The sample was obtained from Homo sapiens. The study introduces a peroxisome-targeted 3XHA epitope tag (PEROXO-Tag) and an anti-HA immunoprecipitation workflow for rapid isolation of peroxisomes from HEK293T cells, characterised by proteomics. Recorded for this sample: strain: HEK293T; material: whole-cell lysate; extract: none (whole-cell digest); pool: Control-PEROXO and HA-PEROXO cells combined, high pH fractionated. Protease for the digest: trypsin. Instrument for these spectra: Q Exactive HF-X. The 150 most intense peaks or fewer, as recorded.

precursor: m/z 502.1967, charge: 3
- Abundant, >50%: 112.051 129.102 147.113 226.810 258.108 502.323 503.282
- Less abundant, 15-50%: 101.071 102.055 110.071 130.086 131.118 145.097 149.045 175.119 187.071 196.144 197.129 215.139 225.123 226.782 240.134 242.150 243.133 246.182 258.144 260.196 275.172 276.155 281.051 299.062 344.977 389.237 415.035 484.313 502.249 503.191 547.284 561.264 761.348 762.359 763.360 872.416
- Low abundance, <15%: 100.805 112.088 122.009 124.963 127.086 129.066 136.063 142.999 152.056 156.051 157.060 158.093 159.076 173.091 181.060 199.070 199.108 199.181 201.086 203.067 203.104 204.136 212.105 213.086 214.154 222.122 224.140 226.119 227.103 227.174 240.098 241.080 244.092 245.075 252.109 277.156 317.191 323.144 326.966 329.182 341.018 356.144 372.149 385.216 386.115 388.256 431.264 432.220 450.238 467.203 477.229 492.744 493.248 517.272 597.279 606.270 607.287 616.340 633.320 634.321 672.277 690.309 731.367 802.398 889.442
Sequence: NHAGSPGC[Methylthio]EESDAGK (90%)
Mods: methylthio (MMTS) blocking on C8; Chemical formula: C57H89N19O25S2; Precursor error: -2.4 ppm; Intensity explained: 18%; Backbone bonds with an ion: 8 of 14; Measured neutral mass: 1503.568 Da; Stretches of unproven order: N1-H2, G4-S5, P6-E9, S11-D12
Assignments: 147.113: y(1), 204.136: y(2), 275.172: y(3), 477.229: y(5), 606.270: y(6), 252.109: b(2), 323.144: b(3), 467.203: b(5), 129.102: y(1)-H2O, 130.086: y(1)-NH3, 258.144: y(3)-NH3, 102.055: immonium E, 110.071: immonium H